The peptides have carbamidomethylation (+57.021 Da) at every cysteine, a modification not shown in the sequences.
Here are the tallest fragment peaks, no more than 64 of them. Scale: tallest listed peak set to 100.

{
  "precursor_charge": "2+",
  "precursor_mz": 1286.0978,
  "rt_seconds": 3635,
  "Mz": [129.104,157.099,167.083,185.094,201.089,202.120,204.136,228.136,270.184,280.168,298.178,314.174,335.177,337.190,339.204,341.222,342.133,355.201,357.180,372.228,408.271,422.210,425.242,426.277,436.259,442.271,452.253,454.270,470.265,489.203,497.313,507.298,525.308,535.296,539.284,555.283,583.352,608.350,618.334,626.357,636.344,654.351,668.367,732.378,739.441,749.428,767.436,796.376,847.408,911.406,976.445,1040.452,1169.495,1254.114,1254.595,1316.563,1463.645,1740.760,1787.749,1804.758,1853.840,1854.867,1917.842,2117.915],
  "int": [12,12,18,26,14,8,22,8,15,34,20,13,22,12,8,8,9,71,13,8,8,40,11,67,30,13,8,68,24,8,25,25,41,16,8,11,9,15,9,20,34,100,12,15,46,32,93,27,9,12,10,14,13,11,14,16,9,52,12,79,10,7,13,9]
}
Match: PSLGVAELPDEFFEEDNM[+15.9949]LSMGK (0.99)
Calculated mass: 2570.1557 Da | Precursor error: +9.9 ppm | Bonds covered: 17 of 22 | Protein match: ATPase GET3 (GET3, O43681) | Residues: 107-129 | Species: Homo sapiens
Annotation:
| m/z | ion |
|---|---|
| 129.104 | y1-H2O |
| 157.099 | a2 |
| 167.083 | b2-H2O |
| 185.094 | b2 |
| 201.089 | internal AE |
| 204.136 | y2 |
| 228.136 | internal GVA |
| 270.184 | a3 |
| 280.168 | b3-H2O |
| 298.178 | b3 |
| 314.174 | internal AEL |
| 335.177 | y3 |
| 337.190 | b4-H2O |
| 341.222 | internal LGVA |
| 342.133 | internal PDE |
| 355.201 | b4 |
| 357.180 | internal GVAE |
| 422.210 | y4 |
| 426.277 | a5 |
| 436.259 | b5-H2O |
| 454.270 | b5 |
| 489.203 | internal PDEF |
| 497.313 | a6 |
| 507.298 | b6-H2O |
| 525.308 | b6 |
| 535.296 | y5 |
| 618.334 | y6-CH4SO |
| 626.357 | a7 |
| 636.344 | b7-H2O |
| 654.351 | b7 |
| 732.378 | y7-CH4SO |
| 739.441 | a8 |
| 749.428 | b8-H2O |
| 767.436 | b8 |
| 796.376 | y7 |
| 847.408 | y8-CH4SO |
| 911.406 | y8 |
| 976.445 | y9-CH4SO |
| 1040.452 | y9 |
| 1169.495 | y10 |
| 1316.563 | y11 |
| 1463.645 | y12 |
| 1740.760 | y15-CH4SO |
| 1804.758 | y15 |
| 1853.840 | y16-CH4SO |
| 1917.842 | y16 |
| 2117.915 | y18 |

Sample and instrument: Taxonomy: Homo sapiens. Method used for fragmentation: HCD.